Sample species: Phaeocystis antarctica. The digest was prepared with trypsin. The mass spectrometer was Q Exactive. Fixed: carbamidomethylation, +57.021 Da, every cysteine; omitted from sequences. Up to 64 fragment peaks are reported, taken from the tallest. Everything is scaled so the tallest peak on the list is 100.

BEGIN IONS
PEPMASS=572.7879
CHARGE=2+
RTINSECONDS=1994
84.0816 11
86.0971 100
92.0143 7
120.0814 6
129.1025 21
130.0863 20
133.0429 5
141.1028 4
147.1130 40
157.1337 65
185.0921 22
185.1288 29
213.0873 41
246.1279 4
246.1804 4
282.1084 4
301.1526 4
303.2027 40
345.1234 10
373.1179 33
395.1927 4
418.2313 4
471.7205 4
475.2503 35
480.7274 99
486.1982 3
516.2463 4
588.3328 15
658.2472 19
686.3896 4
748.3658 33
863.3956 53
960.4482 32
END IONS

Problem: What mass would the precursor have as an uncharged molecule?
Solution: 1143.561 Da = 2 × (m/z − 1.00728).

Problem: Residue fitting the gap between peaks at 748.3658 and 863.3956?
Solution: For a gap of 115.0298, the match is aspartate (D), with residue mass 115.0269.

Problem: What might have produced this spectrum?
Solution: LAPDCIGDGVK, secure

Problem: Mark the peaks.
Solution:
* 84.0816 = K-17 immonium
* 86.0971 = L/I immonium
* 129.1025 = y1-18
* 130.0863 = y1-17
* 133.0429 = C(cam) immonium
* 147.1130 = y1
* 157.1337 = a2
* 185.0921 = internal PD-28
* 185.1288 = b2
* 213.0873 = internal PD
* 246.1804 = y2
* 303.2027 = y3
* 373.1179 = internal PDC
* 418.2313 = y4
* 471.7205 = y9-18^2+
* 475.2503 = y5
* 480.7274 = y9^2+
* 516.2463 = y10^2+
* 588.3328 = y6
* 658.2472 = internal PDCIGD
* 748.3658 = y7
* 863.3956 = y8
* 960.4482 = y9